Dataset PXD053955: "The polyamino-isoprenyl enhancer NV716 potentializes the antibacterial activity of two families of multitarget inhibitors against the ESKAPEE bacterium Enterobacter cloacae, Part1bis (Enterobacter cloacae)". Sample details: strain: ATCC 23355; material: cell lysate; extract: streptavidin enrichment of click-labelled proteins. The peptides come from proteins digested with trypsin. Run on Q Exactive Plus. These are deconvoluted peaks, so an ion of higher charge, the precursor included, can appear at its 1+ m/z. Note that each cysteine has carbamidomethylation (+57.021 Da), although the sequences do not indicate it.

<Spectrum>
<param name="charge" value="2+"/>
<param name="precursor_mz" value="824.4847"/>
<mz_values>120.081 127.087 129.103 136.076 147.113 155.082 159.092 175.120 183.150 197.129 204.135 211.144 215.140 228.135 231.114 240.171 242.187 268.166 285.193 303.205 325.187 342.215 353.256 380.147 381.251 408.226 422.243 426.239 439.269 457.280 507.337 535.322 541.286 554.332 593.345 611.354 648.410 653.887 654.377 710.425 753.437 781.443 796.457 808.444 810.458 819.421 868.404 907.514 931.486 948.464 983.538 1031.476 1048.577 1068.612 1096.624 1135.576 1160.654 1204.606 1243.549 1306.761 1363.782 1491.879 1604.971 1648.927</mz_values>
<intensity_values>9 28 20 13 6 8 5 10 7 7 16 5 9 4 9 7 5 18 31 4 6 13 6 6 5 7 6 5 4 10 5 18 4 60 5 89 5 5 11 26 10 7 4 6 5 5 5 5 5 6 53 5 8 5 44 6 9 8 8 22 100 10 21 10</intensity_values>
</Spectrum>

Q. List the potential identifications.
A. IK[Carbamyl]GPILCLVGPPGVGK
Chance of being right: 85%
Next best: none in contention

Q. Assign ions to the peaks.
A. 127.087 -> int GP-CO; 129.103 -> y1-H2O; 147.113 -> y1; 155.082 -> int GP; 183.150 -> int PI-CO; 204.135 -> y2; 211.144 -> int PI; 268.166 -> b2-NH3; 285.193 -> b2; 303.205 -> y3; 325.187 -> b3-NH3; 342.215 -> b3; 381.251 -> int GPIL; 408.226 -> int PPGVG; 422.243 -> b4-NH3; 439.269 -> b4; 457.280 -> y5; 535.322 -> b5-NH3; 554.332 -> y6; 611.354 -> y7; 648.410 -> b6-NH3; 653.887 -> y13++; 710.425 -> y8; 808.444 -> b7-NH3; 983.538 -> y10; 1096.624 -> y11; 1306.761 -> y13; 1363.782 -> y14

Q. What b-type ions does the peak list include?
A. b2, b3 and b4.

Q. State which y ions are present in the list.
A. y1, y2, y3, y5, y6, y7, y8, y10, y11, y13 and y14.

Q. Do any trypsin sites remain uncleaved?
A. No, none.

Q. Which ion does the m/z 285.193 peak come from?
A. At m/z 285.193: b2, corresponding to the first 2 residues (IK), charge 1+.